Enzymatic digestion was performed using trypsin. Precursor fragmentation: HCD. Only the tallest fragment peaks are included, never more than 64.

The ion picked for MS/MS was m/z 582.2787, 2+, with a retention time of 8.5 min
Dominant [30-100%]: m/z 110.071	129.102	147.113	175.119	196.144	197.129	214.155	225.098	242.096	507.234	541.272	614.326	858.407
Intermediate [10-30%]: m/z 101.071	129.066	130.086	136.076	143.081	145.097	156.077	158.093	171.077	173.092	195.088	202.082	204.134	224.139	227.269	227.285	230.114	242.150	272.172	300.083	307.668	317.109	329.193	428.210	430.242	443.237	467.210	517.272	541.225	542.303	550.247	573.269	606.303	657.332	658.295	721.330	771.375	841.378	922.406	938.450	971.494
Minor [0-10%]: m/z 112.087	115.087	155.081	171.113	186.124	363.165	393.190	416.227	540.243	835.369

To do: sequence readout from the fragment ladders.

Precursor (2+) at m/z 582.2787: neutral mass 1162.543 Da.

y-ion ladder, read starting at the C-terminus, from H2O plus a proton (19.018):
y1 175.119: +156.101 = R
y3 393.190: +218.071 = a gap that may be A + M(+15.99), or M + S (this step gives no order)
y4 507.234: +114.044 = N
y5 606.303: +99.069 = V
y6 721.330: +115.027 = D
y7 835.369: +114.039 = N
y8 922.406: +87.037 = S
Beyond the last y ion, up to the whole peptide (MH+): 241.14 = a gap that may be L/I + Q (this step gives no order)

Sequence with mass gaps: [241.14]SNDVN[218.071]R.

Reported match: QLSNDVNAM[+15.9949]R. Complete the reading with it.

241.14: QL, 241.143 by calculation
218.071: AM[+15.9949], 218.073 by calculation
Peptide mass: 1162.540 Da (calculated).

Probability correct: 99%
Identified fragments:
a1 101.07
immonium R-17 112.09
y1-17 158.09
y1 175.12
a2 214.16
b2-18 224.14
b2 242.15
int. SND 317.11
y3-64 329.19
y3 393.19
y4-64 443.24
y4 507.23
b5-18 540.24
b5-17 541.23
y5-64 542.30
precursor-18^2 573.27
y5 606.30
y6-64 657.33
y6 721.33
y7-64 771.38
y7 835.37
y8-64 858.41
y8 922.41
y9-64 971.49